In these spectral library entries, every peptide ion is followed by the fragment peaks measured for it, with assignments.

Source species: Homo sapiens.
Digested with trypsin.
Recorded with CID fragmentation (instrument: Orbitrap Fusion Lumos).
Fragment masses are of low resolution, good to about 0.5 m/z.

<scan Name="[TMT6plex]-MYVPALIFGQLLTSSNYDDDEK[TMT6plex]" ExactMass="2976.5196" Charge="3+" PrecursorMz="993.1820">
<mz>376.34 509.30 570.30 575.54 583.09 623.18 642.41 652.38 675.89 732.16 780.43 788.61 804.61 815.37 824.82 829.79 839.47 850.25 851.75 873.53 874.25 912.00 917.22 960.59 974.16 975.79 981.85 1013.47 1017.51 1018.37 1028.00 1030.70 1036.64 1053.42 1065.30 1084.87 1087.49 1098.93 1111.39 1127.44 1128.50 1148.14 1164.59 1166.50 1169.00 1172.09 1197.87 1198.50 1214.71 1215.51 1241.59 1284.34 1293.01 1301.49 1302.51 1349.73 1350.50 1366.50 1385.58 1402.57 1403.52 1427.90 1610.94 1997.85</mz>
<abundance>19 11 11 8 17 9 7 11 15 100 9 51 16 8 8 22 66 18 11 25 22 9 13 9 8 34 14 25 29 17 11 12 12 11 15 11 7 8 15 29 12 8 13 9 8 8 15 8 36 17 8 11 9 9 24 16 7 8 10 23 10 9 8 11</abundance>
<annotation>"y1" "b7^2+" "" "" "" "b3" "y9-18^2+" "" "" "b11^2+" "" "b12^2+" "" "y12^2+" "" "" "b13^2+" "y5" "" "b14-18^2+" "" "" "b15-18^2+" "" "b16-18^2+" "" "" "y6" "b7" "b7 13C" "" "" "" "" "" "" "" "" "" "y7" "y7 13C" "" "b8" "" "" "" "" "" "y8" "y8 13C" "" "" "" "y9" "" "b10" "" "" "y10-17" "y10" "y10 13C" "" "" ""</annotation>
</scan>
Match confidence: 0.99